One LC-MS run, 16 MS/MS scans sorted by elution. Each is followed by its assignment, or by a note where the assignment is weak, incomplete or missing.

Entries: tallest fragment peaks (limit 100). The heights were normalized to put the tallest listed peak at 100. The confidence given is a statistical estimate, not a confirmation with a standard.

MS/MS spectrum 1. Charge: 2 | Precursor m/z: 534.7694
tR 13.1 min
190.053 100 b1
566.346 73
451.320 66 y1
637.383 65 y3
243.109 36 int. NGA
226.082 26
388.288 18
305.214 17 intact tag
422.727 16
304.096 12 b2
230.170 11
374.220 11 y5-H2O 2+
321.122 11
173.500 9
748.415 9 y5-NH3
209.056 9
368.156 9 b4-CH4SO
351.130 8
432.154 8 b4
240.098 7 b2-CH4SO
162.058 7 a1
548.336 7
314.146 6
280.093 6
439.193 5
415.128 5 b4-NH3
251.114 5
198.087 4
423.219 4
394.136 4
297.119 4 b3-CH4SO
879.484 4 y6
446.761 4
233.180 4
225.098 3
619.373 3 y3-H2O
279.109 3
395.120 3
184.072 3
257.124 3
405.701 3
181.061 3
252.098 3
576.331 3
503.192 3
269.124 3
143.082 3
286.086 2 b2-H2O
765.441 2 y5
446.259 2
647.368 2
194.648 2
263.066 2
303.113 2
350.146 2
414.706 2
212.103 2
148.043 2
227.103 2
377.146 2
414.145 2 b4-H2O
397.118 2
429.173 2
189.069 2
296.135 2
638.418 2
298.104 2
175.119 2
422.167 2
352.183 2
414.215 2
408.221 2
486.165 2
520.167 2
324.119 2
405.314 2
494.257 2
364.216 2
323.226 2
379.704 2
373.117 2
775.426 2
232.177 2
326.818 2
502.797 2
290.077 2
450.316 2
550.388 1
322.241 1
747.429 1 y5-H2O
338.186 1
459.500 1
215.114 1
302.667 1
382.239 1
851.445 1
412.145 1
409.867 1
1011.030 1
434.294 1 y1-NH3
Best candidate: [+42.0106]-M[+15.9949]NGAGEK[+304.2071], probability 85%
Calculated mass: 1067.5242 Da
Error: +0.0 ppm
Matched intensity: 52%
Backbone bonds with an ion: 4 of 6
Neutral mass: 1067.524 Da

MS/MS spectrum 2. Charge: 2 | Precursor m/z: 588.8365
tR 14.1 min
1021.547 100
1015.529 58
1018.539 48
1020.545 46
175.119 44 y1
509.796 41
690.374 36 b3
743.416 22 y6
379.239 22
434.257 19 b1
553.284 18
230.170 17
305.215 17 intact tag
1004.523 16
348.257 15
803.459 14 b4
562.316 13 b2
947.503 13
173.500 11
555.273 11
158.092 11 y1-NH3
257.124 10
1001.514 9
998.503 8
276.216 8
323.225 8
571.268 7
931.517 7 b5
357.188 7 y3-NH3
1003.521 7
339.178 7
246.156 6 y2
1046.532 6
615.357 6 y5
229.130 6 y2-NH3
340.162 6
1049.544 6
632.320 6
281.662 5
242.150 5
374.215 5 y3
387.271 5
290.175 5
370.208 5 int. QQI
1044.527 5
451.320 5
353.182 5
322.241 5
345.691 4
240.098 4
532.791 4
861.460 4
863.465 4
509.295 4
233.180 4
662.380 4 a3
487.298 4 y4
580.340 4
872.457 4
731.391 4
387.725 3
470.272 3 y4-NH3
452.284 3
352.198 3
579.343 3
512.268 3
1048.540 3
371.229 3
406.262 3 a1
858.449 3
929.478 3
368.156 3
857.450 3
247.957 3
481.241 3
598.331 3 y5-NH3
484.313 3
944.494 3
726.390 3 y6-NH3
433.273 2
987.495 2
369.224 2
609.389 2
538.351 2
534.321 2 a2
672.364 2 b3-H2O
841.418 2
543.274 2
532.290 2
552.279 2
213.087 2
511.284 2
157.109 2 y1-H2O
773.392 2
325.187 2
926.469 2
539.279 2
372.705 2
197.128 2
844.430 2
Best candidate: [+304.2071]-EQQIQAR, probability 85% or [+304.2071]-EQQLQAR, probability 5%
Calculated mass: 1175.6583 Da
Error: +0.1 ppm
Matched intensity: 27%
Backbone bonds with an ion: 6 of 6
Neutral mass: 1175.658 Da

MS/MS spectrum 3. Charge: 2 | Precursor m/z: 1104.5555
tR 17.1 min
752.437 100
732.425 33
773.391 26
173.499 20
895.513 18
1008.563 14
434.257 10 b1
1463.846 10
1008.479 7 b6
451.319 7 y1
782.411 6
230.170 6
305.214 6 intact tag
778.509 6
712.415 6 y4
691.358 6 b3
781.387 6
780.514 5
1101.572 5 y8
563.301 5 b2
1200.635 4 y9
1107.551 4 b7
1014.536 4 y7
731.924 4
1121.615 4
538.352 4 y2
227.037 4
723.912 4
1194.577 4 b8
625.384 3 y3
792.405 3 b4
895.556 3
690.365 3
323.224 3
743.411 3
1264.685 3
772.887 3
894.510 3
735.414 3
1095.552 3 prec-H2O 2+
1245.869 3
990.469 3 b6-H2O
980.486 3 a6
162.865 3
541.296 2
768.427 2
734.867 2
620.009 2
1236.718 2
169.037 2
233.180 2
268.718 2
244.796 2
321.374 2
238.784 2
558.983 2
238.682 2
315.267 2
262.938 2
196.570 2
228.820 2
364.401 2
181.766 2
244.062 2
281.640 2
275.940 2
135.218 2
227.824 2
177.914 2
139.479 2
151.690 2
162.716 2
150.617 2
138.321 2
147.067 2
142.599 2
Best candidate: [+304.2071]-EEQTSEVSSSQSSSK[+304.2071], probability 99%
Calculated mass: 2207.1050 Da
Error: -3.9 ppm
Matched intensity: 19%
Backbone bonds with an ion: 11 of 14
Neutral mass: 2207.096 Da

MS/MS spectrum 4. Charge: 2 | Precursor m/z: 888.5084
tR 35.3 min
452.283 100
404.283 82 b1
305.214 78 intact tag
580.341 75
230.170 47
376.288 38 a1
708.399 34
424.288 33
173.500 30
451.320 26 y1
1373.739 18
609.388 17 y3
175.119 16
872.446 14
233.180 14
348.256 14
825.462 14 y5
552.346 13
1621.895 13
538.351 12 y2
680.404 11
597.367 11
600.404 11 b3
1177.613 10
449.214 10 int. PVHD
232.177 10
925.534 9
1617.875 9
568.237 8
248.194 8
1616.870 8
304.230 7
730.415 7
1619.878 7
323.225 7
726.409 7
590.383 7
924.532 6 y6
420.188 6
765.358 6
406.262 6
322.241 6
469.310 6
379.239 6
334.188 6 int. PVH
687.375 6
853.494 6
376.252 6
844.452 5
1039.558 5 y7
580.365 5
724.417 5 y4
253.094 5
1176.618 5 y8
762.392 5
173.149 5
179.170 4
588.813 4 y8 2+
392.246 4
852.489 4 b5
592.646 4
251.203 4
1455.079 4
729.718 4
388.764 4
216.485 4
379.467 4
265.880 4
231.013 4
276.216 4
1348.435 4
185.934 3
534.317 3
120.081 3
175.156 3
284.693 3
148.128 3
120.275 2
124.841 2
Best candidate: [+304.2071]-VPVHDVTDASK[+304.2071], probability 99%
Calculated mass: 1775.0074 Da
Error: -2.9 ppm
Matched intensity: 32%
Backbone bonds with an ion: 9 of 10
Neutral mass: 1775.002 Da

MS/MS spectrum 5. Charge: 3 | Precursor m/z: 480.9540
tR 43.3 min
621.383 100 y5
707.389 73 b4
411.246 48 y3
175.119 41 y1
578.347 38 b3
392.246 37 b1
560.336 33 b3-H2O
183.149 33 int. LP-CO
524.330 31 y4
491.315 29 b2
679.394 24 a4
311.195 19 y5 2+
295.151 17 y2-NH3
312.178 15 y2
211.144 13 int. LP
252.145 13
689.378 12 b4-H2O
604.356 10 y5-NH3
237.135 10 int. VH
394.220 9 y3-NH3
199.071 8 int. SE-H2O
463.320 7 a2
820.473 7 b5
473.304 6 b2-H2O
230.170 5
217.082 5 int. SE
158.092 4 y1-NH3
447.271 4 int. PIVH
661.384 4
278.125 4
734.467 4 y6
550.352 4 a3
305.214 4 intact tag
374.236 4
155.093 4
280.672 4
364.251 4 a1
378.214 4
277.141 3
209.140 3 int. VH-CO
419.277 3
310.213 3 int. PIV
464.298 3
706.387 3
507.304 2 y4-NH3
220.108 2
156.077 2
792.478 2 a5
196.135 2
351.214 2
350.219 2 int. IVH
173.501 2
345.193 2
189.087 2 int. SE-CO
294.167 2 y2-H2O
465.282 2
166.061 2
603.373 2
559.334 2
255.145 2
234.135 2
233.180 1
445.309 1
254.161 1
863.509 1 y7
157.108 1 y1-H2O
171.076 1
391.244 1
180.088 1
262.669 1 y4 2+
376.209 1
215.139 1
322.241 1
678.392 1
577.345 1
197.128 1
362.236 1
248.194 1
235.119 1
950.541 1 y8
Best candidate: [+304.2071]-SVSELPIVHR, probability 99%
Calculated mass: 1439.8421 Da
Error: -1.3 ppm
Matched intensity: 88%
Backbone bonds with an ion: 9 of 9
Neutral mass: 1439.840 Da

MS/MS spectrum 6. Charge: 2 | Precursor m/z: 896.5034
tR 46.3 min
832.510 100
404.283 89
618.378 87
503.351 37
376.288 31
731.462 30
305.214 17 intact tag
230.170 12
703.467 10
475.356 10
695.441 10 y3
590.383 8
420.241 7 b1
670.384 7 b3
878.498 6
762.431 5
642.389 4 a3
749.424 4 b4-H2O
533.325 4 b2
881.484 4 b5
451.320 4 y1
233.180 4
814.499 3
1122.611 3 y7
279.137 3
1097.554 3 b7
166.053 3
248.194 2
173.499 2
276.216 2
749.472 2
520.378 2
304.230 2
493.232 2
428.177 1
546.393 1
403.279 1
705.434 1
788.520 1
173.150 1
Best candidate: [+304.2071]-DLHPNTDPFK[+304.2071], probability 90%
Calculated mass: 1790.9812 Da
Error: +6.1 ppm
Matched intensity: 13%
Backbone bonds with an ion: 6 of 9
Neutral mass: 1790.992 Da

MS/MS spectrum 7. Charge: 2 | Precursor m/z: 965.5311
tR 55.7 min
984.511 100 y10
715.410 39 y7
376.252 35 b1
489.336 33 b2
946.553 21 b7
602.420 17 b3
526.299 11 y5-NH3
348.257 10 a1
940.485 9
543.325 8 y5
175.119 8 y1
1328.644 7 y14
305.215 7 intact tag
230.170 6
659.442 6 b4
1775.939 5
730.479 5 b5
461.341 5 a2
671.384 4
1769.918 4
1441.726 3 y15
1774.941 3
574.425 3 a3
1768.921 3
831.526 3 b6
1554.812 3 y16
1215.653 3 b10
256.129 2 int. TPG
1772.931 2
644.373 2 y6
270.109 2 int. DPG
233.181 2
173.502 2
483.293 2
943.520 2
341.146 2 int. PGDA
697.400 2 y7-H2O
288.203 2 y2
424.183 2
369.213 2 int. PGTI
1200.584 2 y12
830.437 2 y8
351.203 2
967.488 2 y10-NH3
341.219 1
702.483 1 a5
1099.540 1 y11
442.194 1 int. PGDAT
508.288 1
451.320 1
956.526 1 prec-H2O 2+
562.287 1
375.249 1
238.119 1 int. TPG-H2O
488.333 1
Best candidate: [+304.2071]-ALIGATDPGDATPGTIR, probability 99%
Calculated mass: 1929.0492 Da
Error: -0.8 ppm
Matched intensity: 86%
Backbone bonds with an ion: 13 of 16
Neutral mass: 1929.048 Da

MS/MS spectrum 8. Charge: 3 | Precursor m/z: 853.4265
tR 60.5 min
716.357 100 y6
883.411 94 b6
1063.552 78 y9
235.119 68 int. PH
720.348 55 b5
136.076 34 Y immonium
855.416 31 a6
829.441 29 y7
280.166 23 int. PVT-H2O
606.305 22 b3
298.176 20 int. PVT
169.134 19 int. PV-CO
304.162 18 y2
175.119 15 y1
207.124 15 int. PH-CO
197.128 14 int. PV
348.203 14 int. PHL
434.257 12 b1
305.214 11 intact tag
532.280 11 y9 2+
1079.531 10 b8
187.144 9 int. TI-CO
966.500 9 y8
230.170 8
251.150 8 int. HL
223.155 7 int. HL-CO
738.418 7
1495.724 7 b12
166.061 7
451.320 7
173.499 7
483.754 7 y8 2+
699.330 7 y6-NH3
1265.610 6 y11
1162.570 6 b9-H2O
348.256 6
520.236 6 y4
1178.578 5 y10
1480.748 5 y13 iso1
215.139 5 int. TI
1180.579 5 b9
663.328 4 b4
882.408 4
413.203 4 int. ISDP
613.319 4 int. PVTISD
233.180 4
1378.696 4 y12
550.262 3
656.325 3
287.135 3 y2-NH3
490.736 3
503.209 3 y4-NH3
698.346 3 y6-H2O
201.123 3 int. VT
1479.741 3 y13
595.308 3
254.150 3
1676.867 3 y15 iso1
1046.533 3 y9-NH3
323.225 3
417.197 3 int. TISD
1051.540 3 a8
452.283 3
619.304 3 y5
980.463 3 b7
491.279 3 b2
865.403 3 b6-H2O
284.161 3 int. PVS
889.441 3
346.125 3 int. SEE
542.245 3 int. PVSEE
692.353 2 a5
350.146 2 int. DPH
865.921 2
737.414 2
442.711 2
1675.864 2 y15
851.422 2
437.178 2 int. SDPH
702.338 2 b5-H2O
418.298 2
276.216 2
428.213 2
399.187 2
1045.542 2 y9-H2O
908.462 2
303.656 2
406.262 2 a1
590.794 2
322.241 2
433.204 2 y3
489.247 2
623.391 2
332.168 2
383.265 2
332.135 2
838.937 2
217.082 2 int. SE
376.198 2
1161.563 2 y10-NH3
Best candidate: [+304.2071]-EGDGGYPVTISDPHLPVSEER, probability 99%
Calculated mass: 2557.2621 Da
Error: -1.7 ppm
Matched intensity: 89%
Backbone bonds with an ion: 20 of 20
Neutral mass: 2557.258 Da

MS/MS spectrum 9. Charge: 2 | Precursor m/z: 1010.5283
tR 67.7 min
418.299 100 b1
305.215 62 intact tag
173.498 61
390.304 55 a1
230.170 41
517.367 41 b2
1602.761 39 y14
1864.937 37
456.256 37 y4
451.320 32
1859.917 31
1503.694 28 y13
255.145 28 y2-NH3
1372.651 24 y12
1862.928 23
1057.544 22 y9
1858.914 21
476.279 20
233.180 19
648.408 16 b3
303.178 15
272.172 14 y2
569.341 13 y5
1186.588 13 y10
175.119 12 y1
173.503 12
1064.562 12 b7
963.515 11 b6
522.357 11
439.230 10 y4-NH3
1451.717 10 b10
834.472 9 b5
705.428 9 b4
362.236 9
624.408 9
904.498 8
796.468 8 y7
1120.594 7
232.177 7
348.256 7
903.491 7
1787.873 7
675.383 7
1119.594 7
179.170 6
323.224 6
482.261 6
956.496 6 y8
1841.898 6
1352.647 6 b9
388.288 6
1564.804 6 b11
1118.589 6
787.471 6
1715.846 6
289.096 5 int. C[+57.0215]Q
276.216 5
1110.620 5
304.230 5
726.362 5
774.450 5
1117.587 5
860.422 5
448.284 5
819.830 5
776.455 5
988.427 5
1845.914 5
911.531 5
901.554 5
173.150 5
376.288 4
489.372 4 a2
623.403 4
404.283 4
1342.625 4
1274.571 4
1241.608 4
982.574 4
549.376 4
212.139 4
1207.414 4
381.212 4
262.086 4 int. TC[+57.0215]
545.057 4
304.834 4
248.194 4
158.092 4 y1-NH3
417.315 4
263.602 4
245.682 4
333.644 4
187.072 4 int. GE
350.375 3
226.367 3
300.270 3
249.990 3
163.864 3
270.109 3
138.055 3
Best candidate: [+304.2071]-IVMGEETC[+57.0215]QVLPSPR, probability 99%
Calculated mass: 2019.0454 Da
Error: -1.6 ppm
Matched intensity: 50%
Backbone bonds with an ion: 13 of 14
Neutral mass: 2019.042 Da

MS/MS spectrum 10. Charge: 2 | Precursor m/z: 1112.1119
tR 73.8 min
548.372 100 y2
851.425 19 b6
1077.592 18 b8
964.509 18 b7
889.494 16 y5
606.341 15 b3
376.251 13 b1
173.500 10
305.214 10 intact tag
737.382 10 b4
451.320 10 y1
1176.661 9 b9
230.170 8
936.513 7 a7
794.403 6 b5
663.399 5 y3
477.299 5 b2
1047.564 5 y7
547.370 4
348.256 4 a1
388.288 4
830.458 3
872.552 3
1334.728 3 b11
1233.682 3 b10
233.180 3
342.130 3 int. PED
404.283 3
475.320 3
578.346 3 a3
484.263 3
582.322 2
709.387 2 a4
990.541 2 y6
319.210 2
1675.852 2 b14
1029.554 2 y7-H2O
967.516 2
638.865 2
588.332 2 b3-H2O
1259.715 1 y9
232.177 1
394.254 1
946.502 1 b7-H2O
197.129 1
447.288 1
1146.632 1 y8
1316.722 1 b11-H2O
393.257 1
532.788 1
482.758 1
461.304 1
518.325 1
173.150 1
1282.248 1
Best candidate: [+304.2071]-ATEMGGILVGTPEDPK[+304.2071], probability 99%
Calculated mass: 2222.2114 Da
Error: -1.0 ppm
Matched intensity: 82%
Backbone bonds with an ion: 14 of 15
Neutral mass: 2222.209 Da

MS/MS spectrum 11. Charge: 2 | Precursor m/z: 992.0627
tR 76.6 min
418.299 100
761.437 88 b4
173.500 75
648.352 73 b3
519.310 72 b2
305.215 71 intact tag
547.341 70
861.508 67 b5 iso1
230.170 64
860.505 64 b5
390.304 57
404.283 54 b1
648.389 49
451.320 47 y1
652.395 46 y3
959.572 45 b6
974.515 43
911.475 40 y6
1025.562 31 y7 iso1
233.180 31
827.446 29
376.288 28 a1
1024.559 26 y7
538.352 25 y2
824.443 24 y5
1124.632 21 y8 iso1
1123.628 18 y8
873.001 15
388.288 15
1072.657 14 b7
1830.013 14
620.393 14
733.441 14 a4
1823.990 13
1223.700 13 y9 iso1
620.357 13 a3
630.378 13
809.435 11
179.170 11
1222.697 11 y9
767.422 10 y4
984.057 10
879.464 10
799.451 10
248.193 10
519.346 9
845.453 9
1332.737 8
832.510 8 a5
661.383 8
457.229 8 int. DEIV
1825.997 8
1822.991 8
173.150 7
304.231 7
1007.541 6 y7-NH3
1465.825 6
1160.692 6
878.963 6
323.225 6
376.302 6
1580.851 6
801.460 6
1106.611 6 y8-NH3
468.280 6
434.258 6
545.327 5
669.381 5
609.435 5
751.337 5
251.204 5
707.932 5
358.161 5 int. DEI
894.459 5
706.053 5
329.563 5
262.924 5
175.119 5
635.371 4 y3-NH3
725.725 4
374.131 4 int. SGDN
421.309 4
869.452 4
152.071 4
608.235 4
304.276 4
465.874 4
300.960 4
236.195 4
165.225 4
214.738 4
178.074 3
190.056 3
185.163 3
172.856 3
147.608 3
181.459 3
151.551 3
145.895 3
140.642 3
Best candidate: [+304.2071]-VDEIVVLSGDNSK[+304.2071], probability 99%
Calculated mass: 1982.1181 Da
Error: -3.7 ppm
Matched intensity: 51%
Backbone bonds with an ion: 12 of 12
Neutral mass: 1982.111 Da

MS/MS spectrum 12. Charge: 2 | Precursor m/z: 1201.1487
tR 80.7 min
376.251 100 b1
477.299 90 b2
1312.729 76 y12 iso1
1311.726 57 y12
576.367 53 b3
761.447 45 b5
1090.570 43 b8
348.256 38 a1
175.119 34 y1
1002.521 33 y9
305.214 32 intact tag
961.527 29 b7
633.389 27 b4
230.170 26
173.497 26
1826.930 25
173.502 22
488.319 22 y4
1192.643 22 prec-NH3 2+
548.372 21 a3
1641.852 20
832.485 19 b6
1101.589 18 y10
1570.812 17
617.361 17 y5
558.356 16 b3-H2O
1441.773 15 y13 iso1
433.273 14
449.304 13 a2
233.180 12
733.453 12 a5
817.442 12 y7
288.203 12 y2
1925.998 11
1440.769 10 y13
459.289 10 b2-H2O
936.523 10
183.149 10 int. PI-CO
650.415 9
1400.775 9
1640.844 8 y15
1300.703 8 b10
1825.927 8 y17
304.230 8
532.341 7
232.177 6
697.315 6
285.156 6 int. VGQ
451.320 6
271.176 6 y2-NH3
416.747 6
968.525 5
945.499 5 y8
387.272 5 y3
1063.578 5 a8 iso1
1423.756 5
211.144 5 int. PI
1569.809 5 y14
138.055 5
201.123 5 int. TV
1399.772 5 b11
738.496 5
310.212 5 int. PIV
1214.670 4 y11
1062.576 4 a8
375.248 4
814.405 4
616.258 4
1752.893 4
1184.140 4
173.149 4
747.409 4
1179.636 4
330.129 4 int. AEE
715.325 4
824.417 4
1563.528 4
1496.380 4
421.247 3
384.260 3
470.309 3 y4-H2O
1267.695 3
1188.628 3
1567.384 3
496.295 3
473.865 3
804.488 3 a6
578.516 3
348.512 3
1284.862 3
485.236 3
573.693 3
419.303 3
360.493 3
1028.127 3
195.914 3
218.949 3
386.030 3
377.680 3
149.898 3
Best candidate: [+304.2071]-ATVGQAEEPIVGQAEETVLR, probability 99%
Calculated mass: 2400.2821 Da
Error: +0.3 ppm
Matched intensity: 73%
Backbone bonds with an ion: 18 of 19
Neutral mass: 2400.283 Da

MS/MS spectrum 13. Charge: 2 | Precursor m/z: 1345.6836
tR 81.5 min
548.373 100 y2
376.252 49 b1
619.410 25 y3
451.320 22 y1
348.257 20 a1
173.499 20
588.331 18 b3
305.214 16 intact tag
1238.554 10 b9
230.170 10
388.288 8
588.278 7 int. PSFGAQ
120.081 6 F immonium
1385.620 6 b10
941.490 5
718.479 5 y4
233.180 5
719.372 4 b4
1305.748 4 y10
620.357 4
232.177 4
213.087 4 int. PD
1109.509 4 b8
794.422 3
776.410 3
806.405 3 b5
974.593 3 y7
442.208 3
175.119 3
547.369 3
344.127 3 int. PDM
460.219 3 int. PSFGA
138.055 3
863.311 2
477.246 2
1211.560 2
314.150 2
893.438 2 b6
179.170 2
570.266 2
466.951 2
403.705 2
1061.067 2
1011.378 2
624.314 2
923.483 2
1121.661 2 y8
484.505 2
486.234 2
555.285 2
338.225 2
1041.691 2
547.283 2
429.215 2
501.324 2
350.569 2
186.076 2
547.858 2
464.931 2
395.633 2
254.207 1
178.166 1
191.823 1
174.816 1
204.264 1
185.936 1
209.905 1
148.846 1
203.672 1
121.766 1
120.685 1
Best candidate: [+304.2071]-APDMSSSEEFPSFGAQVAPK[+304.2071], probability 99%
Calculated mass: 2689.3555 Da
Error: -1.0 ppm
Matched intensity: 70%
Backbone bonds with an ion: 14 of 19
Neutral mass: 2689.353 Da

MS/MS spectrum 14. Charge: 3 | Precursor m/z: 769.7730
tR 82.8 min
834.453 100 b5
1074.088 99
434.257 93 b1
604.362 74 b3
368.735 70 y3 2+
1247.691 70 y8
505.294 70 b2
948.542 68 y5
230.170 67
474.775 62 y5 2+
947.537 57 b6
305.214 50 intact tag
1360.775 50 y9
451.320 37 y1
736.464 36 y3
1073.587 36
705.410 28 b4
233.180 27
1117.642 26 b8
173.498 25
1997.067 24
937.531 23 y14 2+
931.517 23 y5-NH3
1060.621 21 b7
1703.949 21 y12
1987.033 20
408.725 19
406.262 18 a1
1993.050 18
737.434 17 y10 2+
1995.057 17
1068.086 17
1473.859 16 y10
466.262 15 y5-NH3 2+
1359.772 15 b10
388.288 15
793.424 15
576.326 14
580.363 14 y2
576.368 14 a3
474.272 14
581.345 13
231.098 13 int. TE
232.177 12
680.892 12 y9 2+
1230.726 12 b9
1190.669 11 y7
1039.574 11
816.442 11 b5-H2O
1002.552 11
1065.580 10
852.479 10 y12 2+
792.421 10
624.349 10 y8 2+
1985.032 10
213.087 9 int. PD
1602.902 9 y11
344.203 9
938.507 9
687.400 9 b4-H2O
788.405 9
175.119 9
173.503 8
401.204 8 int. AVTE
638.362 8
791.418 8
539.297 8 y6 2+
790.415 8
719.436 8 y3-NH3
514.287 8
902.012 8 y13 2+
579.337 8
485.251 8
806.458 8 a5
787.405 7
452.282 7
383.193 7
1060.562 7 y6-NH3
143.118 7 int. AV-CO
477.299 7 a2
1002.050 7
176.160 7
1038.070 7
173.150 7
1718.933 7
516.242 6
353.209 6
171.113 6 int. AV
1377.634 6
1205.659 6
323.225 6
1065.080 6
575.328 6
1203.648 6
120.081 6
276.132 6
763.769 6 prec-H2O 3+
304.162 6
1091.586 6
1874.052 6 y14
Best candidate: [+304.2071]-EAVTEILGIEPDREK[+304.2071], probability 99%
Calculated mass: 2306.2979 Da
Error: -0.3 ppm
Matched intensity: 64%
Backbone bonds with an ion: 13 of 14
Neutral mass: 2306.297 Da

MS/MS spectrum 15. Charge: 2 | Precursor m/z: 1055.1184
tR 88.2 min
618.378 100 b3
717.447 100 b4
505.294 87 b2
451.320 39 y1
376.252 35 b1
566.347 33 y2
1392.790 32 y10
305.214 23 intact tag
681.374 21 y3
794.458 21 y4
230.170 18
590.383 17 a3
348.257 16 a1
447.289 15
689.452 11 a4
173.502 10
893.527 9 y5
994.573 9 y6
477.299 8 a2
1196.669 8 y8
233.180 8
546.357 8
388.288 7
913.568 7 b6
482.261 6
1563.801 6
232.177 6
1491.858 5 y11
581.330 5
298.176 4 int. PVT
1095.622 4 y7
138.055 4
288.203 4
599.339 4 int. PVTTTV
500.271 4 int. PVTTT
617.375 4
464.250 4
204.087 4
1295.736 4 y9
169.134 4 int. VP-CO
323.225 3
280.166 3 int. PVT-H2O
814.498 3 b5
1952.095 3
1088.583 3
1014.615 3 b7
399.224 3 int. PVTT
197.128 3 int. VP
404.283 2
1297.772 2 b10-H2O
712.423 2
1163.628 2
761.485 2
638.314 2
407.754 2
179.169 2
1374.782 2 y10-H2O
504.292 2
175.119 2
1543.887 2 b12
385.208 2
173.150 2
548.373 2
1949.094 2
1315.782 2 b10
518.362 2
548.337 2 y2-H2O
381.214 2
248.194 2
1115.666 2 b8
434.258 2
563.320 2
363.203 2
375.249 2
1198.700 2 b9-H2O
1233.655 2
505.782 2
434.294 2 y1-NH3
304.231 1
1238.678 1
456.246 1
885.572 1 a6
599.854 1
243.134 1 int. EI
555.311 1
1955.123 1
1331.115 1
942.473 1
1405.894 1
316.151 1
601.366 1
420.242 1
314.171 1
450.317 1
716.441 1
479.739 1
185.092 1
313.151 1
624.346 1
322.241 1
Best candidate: [+304.2071]-AEIVPVTTTVLDDK[+304.2071], probability 99%
Calculated mass: 2108.2226 Da
Error: -0.2 ppm
Matched intensity: 78%
Backbone bonds with an ion: 13 of 13
Neutral mass: 2108.222 Da

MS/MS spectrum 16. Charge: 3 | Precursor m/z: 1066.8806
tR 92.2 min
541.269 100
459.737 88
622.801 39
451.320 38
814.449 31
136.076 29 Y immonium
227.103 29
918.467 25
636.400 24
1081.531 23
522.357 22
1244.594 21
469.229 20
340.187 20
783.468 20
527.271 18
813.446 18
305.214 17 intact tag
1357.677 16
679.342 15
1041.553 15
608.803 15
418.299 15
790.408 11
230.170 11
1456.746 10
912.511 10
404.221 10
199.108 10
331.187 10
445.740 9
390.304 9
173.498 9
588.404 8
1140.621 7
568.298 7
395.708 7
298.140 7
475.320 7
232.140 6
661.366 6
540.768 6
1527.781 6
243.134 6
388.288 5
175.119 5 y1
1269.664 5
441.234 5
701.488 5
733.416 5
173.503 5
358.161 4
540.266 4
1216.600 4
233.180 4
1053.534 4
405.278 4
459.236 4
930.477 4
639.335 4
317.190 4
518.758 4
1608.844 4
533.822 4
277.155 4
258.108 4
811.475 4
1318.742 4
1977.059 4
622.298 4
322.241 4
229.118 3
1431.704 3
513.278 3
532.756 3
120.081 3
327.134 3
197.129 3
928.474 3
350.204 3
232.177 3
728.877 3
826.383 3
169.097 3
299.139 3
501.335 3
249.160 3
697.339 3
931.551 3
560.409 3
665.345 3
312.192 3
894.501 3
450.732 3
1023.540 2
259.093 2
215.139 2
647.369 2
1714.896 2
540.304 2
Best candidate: [+304.2071]-MALPGLDVRGPPMHRTQYVHSPYDR picked at isotope +1, probability 25% or [+304.2071]-TM[+15.9949]LTAISM[+15.9949]SAIATNGVVPAGGSYYMISR, probability 5%
Neutral mass: 3197.620 Da (M+1 peak)

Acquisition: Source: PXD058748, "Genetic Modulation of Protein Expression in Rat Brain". This one is from Rattus norvegicus. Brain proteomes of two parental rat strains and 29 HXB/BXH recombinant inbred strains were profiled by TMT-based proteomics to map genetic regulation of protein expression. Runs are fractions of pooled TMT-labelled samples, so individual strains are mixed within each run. Recorded for this sample: material: whole brain. The proteins underwent trypsin digestion. Fragment spectra were generated by HCD and measured on Orbitrap Fusion.